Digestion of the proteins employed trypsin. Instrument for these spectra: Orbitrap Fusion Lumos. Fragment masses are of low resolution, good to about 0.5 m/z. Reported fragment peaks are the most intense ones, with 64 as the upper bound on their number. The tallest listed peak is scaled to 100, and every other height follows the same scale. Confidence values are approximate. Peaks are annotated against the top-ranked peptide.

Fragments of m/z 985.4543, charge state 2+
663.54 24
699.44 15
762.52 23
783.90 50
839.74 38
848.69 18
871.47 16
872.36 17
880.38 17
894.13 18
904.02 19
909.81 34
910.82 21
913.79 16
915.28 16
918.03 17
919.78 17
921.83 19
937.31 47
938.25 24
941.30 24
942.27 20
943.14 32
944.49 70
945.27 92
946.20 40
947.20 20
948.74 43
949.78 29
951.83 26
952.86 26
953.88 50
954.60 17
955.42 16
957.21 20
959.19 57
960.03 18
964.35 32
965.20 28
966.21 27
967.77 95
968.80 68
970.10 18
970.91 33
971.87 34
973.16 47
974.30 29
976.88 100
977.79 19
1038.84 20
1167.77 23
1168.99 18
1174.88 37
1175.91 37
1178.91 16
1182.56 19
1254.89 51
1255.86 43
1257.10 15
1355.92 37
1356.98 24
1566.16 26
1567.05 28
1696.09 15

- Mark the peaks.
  {"663.54": "y5", "762.52": "y6 +V", "909.81": "y7 +M[+15.9949]", "1038.84": "y8 +E", "1167.77": "y9 +E", "1254.89": "y10 +S", "1355.92": "y11 +T", "1566.16": "y13 +PL", "921.83": "y15²⁺ +M[+15.9949]E", "699.44": "b6-NH3", "976.88": "parent-H2O²⁺", "910.82": "y7 13C", "1255.86": "y10 13C", "1356.98": "y11 13C", "1567.05": "y13 13C"}

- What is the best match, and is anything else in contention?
  QM[+15.9949]EPLTSEEM[+15.9949]VNNFIR
Probability: 99%
Not ruled out: none

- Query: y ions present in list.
  y5, y6, y7, y8, y9, y10, y11, y13 and y15.

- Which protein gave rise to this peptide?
  peptidylprolyl isomerase (SELMODRAFT_115111, D8SEI3), residues 341 to 356 (other genes whose proteins hold it: 1).

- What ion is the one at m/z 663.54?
  m/z 663.54 corresponds to y5, i.e. the last 5 residues (NNFIR), charge 1+.

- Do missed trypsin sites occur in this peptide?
  It has none.